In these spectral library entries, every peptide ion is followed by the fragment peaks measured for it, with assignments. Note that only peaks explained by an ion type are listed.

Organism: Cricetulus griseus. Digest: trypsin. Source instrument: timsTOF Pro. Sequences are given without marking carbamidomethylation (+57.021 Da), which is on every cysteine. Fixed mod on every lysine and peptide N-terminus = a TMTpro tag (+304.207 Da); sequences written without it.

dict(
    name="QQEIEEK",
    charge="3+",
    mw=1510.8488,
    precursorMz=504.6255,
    ions=[(405.279, 32, "a1"), (433.274, 100, "b1"), (451.318, 44, "y1"), (533.337, 24, "a2"), (544.307, 10, "b2-NH3"), (561.338, 44, "b2"), (580.363, 17, "y2"), (662.378, 39, "a3"), (690.373, 92, "b3"), (709.408, 8, "y3")]
)
Conf.: secure, 98%